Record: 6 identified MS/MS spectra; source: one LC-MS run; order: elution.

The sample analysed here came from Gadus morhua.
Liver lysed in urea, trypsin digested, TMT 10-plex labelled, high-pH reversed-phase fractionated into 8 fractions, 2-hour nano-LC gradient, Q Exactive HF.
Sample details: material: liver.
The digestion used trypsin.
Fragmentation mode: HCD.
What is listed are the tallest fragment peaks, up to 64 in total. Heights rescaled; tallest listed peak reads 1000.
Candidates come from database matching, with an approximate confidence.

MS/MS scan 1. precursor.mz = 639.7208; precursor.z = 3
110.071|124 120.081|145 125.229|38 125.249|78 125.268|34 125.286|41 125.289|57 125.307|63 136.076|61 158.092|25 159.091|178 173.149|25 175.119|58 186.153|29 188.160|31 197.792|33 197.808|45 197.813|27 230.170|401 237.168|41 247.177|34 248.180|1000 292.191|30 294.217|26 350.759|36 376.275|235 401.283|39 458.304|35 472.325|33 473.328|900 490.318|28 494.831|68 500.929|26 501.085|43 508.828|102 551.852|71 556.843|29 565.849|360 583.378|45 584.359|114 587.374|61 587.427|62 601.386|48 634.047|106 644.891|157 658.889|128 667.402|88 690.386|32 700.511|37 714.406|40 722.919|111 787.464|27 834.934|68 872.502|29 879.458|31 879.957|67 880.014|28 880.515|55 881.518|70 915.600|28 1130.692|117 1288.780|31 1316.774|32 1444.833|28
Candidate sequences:
1. [TMT6plex]-K[TMT6plex]LTGGTNWQPK[TMT6plex], 99%
Calculated mass: 1916.1452 Da
From protein: Phosphatidylinositol binding clathrin assembly protein a (PICALM, A0A8C5B002)
Ion assignments:
m/z 473.328: y2
m/z 230.170: cleaved tag
m/z 565.849: b7 2+
m/z 376.275: y1
m/z 159.091: immonium W
m/z 658.889: b8 2+
m/z 1130.692: b7
m/z 584.359: y3-NH3
m/z 722.919: b9 2+
m/z 634.047: precursor-NH3 3+
m/z 508.828: b6 2+
m/z 587.427: b1
m/z 601.386: y3
m/z 583.378: y3-H2O
m/z 237.168: y2 2+
m/z 714.406: b9-NH3 2+
m/z 401.283: b3 2+
m/z 700.511: b2
m/z 350.759: b2 2+
m/z 458.304: b5 2+
m/z 1316.774: b8
m/z 1288.780: a8
m/z 556.843: b7-H2O 2+
m/z 1444.833: b9
m/z 915.600: b5
m/z 787.464: y4
m/z 294.217: b1 2+

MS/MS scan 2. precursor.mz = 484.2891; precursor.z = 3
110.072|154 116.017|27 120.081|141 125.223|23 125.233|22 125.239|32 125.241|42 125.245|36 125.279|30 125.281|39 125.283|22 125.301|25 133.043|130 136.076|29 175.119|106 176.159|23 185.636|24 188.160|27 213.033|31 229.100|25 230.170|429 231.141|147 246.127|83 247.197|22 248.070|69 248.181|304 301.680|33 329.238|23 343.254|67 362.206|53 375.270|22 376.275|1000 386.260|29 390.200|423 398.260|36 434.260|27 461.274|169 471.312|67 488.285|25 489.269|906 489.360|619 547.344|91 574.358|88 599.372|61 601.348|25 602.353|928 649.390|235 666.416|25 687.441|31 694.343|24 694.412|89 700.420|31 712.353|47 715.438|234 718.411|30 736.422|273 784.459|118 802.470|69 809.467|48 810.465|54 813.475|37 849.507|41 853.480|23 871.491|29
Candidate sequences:
1. [TMT6plex]-C[Carbamidomethyl]VLLSC[Carbamidomethyl]LK[TMT6plex], 99%
Calculated mass: 1449.8453 Da
From protein: von Willebrand factor (vwf, A0A8C5A0F0)
Ion assignments:
m/z 376.275: y1
m/z 602.353: b3
m/z 489.269: b2
m/z 489.360: y2
m/z 230.170: cleaved tag
m/z 390.200: b1
m/z 736.422: y4
m/z 649.390: y3
m/z 715.438: b4
m/z 461.274: a2
m/z 133.043: immonium C(cam)
m/z 784.459: b5-H2O
m/z 574.358: a3
m/z 802.470: b5
m/z 248.070: int SC[Carbamidomethyl]
m/z 362.206: a1
m/z 849.507: y5
m/z 687.441: a4
m/z 718.411: y4-H2O

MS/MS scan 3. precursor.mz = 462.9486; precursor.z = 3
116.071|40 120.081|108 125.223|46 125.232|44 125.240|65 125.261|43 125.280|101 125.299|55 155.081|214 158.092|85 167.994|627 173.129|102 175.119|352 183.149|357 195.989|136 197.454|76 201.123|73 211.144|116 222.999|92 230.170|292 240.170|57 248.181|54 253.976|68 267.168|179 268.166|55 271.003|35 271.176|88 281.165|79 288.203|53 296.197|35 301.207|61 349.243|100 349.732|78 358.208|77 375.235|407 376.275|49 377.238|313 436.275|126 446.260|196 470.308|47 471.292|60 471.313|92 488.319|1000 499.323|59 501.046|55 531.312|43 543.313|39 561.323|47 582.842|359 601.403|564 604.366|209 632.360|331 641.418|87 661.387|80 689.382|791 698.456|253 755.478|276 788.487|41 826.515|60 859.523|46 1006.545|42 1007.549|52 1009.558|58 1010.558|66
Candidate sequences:
1. [TMT6plex]-FSPAGPILSIR, 99%
Calculated mass: 1385.8234 Da
Ion assignments:
m/z 488.319: y4
m/z 689.382: b5
m/z 601.403: y5
m/z 375.235: y3
m/z 183.149: int PI-CO
m/z 175.119: y1
m/z 632.360: b4
m/z 377.238: b1
m/z 230.170: cleaved tag
m/z 755.478: y7
m/z 698.456: y6
m/z 155.081: int GP
m/z 604.366: a4
m/z 446.260: b2-H2O
m/z 436.275: a2
m/z 211.144: int PI
m/z 120.081: immonium F
m/z 173.129: int LS-CO
m/z 349.243: a1
m/z 271.176: y2-NH3
m/z 158.092: y1-NH3
m/z 661.387: a5
m/z 349.732: y6 2+
m/z 358.208: y3-NH3
m/z 201.123: int LS
m/z 301.207: y5 2+
m/z 826.515: y8
m/z 471.292: y4-NH3
m/z 268.166: int GPI
m/z 288.203: y2
m/z 561.323: b3
m/z 470.308: y4-H2O
m/z 543.313: b3-H2O

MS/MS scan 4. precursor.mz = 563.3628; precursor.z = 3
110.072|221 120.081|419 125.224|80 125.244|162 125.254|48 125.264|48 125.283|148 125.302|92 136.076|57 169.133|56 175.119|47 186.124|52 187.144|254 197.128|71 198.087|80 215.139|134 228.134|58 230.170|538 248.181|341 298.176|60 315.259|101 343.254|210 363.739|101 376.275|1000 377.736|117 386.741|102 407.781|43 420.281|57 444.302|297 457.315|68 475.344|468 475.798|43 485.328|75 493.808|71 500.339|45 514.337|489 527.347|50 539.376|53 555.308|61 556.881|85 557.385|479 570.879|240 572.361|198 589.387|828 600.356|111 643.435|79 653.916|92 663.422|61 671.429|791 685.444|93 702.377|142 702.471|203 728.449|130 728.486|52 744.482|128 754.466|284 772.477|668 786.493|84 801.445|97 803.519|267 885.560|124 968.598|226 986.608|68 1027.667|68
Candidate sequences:
1. [TMT6plex]-ITLNTLTLNVK[TMT6plex], 99%
Calculated mass: 1687.0650 Da
Ion assignments:
m/z 376.275: y1
m/z 589.387: y3
m/z 671.429: b4
m/z 772.477: b5
m/z 230.170: cleaved tag
m/z 557.385: b3
m/z 475.344: y2
m/z 444.302: b2
m/z 754.466: b5-H2O
m/z 803.519: y5
m/z 187.144: int TL-CO
m/z 968.598: b7-H2O
m/z 343.254: b1
m/z 702.471: y4
m/z 572.361: y3-NH3
m/z 215.139: int TL
m/z 744.482: a5
m/z 885.560: b6
m/z 315.259: a1
m/z 685.444: y4-NH3
m/z 786.493: y5-NH3
m/z 643.435: a4
m/z 197.128: int TL-H2O
m/z 986.608: b7
m/z 228.134: int LN
m/z 539.376: b3-H2O

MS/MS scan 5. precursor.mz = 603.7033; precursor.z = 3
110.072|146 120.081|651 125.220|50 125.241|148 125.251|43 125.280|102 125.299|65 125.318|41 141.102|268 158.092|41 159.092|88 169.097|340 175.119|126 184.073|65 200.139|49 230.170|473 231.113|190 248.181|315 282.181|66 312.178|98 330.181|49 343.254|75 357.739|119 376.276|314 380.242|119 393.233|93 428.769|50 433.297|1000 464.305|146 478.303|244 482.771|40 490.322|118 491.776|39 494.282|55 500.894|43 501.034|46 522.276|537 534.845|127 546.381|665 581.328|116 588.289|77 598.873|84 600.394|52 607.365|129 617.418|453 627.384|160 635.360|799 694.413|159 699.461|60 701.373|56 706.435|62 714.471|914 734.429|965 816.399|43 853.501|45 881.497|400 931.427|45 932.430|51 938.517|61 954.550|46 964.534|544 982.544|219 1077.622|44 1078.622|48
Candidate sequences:
1. [TMT6plex]-YEIVFTLPALGK[TMT6plex], 99%
Calculated mass: 1808.0854 Da
From protein: CT027 (c17h20orf27, A0A8C5AM95)
Ion assignments:
m/z 433.297: y2
m/z 734.429: b4
m/z 714.471: y5
m/z 635.360: b3
m/z 546.381: y3
m/z 120.081: immonium F
m/z 964.534: b6-H2O
m/z 522.276: b2
m/z 230.170: cleaved tag
m/z 617.418: y4
m/z 881.497: b5
m/z 169.097: int PA
m/z 376.276: y1
m/z 141.102: int PA-CO
m/z 982.544: b6
m/z 607.365: a3
m/z 357.739: y5 2+
m/z 393.233: b1
m/z 282.181: int LPA
m/z 706.435: a4
m/z 494.282: a2
m/z 600.394: y4-NH3
m/z 1078.622: b7-H2O isotope
m/z 954.550: a6
m/z 853.501: a5
m/z 1077.622: b7-H2O

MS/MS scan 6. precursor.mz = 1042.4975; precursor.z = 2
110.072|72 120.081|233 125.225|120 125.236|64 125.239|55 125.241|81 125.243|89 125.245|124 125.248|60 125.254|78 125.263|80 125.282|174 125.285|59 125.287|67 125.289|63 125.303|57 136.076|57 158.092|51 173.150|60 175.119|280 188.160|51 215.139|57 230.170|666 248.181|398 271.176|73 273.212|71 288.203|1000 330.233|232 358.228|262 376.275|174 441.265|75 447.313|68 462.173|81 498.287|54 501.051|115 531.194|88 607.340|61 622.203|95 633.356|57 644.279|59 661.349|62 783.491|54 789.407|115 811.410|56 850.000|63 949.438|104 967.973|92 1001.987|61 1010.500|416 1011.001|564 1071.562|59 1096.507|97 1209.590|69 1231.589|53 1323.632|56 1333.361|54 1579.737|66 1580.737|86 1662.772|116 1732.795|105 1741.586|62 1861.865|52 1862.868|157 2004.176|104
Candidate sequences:
1. [TMT6plex]-QM[Oxidation]GYQC[Carbamidomethyl]FLNFFDLR, 99%
Calculated mass: 2082.9858 Da
From protein: Eukaryotic translation initiation factor 3 subunit I (EIF3I, A0A8C4Z0L6)
Ion assignments:
m/z 288.203: y2
m/z 230.170: cleaved tag
m/z 1011.001: precursor-CH4SO 2+ isotope
m/z 1010.500: precursor-CH4SO 2+
m/z 175.119: y1
m/z 358.228: b1
m/z 120.081: immonium F
m/z 330.233: a1
m/z 1662.772: y13-CH4SO
m/z 789.407: b5-CH4SO
m/z 1732.795: b12-CH4SO
m/z 949.438: b6-CH4SO
m/z 1096.507: b7-CH4SO
m/z 1580.737: y12 isotope
m/z 441.265: b2-CH4SO
m/z 271.176: y2-NH3
m/z 1209.590: b8-CH4SO
m/z 1579.737: y12
m/z 661.349: b4-CH4SO
m/z 1071.562: y8
m/z 136.076: immonium Y
m/z 811.410: y6
m/z 1323.632: b9-CH4SO
m/z 498.287: b3-CH4SO
m/z 1231.589: y9
m/z 158.092: y1-NH3